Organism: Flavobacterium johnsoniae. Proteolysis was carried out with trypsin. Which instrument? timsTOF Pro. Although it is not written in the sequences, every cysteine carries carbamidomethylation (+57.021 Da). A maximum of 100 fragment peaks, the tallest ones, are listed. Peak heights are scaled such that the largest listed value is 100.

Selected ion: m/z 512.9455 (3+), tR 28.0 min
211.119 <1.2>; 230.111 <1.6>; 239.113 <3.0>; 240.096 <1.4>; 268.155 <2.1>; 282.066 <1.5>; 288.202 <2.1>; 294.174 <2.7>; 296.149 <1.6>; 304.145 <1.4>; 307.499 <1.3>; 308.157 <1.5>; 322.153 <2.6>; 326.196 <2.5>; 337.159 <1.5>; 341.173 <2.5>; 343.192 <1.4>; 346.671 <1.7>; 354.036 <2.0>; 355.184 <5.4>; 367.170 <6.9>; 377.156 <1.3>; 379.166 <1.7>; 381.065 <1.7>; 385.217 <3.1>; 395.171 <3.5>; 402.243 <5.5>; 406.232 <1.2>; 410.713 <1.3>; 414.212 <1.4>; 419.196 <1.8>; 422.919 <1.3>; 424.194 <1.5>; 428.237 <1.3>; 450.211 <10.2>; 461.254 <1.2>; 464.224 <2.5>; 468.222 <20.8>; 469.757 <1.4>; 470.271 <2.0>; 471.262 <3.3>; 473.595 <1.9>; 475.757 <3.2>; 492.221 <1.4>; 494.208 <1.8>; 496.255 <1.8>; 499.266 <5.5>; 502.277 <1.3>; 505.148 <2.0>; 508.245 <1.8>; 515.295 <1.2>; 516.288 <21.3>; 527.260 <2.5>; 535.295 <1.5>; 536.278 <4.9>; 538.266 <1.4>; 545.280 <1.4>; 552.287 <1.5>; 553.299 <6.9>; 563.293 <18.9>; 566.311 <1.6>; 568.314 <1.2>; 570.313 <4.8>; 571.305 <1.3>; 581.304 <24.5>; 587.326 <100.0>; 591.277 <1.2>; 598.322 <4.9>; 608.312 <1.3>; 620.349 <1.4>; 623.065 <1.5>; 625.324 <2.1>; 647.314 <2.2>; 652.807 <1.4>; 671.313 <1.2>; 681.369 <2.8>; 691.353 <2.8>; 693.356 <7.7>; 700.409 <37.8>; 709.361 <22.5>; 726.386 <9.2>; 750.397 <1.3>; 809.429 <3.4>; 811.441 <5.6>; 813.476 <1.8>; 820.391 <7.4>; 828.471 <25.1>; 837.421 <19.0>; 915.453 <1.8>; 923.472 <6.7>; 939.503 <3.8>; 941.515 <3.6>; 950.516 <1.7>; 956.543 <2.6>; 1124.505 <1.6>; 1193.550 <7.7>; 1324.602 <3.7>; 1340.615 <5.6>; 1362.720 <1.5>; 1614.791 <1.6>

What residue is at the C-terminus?
R (arginine).

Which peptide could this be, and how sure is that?
THQTIQQIANNLR
Probability correct: 0.99

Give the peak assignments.
587.326: y5 | 700.409: y6 | 828.471: y7 | 581.304: b5 | 709.361: b6 | 516.288: y4 | 468.222: b4 | 837.421: b7 | 563.293: b5-H2O | 450.211: b4-H2O | 820.391: b7-NH3 | 367.170: b3 | 811.441: y7-NH3 | 402.243: y3 | 499.266: y4-NH3 | 355.184: b6 2+ | 939.503: y8-NH3 | 809.429: a7 | 475.757: b8 2+ | 385.217: y3-NH3 | 239.113: b2 | 681.369: a6 | 691.353: b6-H2O | 956.543: y8 | 625.324: b11 2+ | 288.202: y2 | 950.516: b8 | 346.671: b6-NH3 2+ | 1362.720: b12 | 502.277: b9-H2O 2+ | 406.232: y7-NH3 2+ | 211.119: a2